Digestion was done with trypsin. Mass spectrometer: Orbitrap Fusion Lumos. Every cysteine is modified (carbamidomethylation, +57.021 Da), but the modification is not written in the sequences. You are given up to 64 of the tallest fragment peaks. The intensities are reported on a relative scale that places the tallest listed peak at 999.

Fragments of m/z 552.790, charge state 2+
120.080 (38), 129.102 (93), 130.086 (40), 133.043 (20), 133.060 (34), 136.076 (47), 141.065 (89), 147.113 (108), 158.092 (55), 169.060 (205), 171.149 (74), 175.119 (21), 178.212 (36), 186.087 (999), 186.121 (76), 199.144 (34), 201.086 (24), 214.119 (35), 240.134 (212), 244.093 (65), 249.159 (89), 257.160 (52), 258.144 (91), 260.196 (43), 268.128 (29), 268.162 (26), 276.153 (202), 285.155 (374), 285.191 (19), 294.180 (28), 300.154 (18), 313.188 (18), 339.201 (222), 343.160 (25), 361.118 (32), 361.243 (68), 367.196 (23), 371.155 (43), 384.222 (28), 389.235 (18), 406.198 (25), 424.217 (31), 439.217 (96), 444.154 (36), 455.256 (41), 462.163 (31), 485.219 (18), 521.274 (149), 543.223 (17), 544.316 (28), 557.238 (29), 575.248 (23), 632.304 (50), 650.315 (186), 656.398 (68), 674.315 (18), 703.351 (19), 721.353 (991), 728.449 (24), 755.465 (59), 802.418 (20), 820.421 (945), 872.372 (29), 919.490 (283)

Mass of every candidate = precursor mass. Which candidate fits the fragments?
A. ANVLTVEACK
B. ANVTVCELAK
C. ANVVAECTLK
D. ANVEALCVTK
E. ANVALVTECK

Answer: C

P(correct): 99%
Peak labels:
ion	m/z
y1-H2O	129.102
y1-NH3	130.086
imm(C(cam))	133.043
y1	147.113
a2	158.092
b2-NH3	169.060
VV-CO internal	171.149
b2	186.087
NV-CO internal	186.121
VV internal	199.144
AE internal	201.086
NV internal	214.119
a3	257.160
y2	260.196
b3-NH3	268.128
b3	285.155
VAE internal	300.154
NVV internal	313.188
AEC internal	361.118
y3	361.243
b4-NH3	367.196
b4	384.222
b5	455.256
AECT internal	462.163
y4	521.274
y5-H2O	632.304
y5	650.315
y6	721.353
y7	820.421
y8	919.490